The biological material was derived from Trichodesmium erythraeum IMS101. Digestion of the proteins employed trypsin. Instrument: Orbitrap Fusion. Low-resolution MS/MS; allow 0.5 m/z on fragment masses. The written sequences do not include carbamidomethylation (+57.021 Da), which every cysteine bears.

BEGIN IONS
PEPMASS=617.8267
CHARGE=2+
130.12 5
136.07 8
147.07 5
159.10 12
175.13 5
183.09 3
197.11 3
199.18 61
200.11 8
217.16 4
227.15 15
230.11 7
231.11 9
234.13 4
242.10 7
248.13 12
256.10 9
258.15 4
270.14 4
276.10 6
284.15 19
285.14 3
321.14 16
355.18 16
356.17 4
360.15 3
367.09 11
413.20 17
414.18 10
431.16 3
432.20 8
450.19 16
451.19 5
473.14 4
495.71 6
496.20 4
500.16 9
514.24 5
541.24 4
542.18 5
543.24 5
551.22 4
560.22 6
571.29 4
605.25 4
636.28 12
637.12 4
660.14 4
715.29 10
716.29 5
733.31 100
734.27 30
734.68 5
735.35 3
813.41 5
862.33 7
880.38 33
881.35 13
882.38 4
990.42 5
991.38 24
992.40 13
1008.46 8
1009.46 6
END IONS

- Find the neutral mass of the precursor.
  Neutral mass = 2 × (m/z − 1.00728) = 1233.639 Da.

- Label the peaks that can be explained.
  147.07 = y1 +K, 234.13 = y2 +S, 321.14 = y3 +S, 450.19 = y4 +E, 636.28 = y5 +W, 733.31 = y6 +P, 367.09 = y6^2, 880.38 = y7 +F, 1008.46 = y8 +Q, 227.15 = b2 +LI, 355.18 = b3 +Q, 130.12 = y1-NH3, 217.16 = y2-NH3, 432.20 = y4-H2O, 715.29 = y6-H2O, 862.33 = y7-H2O, 990.42 = y8-H2O, 991.38 = y8-NH3, 199.18 = a2, 571.29 = a5, 159.10 = immonium W, 356.17 = b3 isotope, 451.19 = y4 isotope, 637.12 = y5 isotope, 734.27 = y6 isotope, 881.35 = y7 isotope, 992.40 = y8-NH3 isotope, 1009.46 = y8 isotope

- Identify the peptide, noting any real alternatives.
  LIQFPWESSK - high, 99%

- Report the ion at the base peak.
  That's y6 at m/z 733.31, in other words the last 6 residues (PWESSK), charge 1+.

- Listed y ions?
  y1, y2, y3, y4, y5, y6, y7 and y8.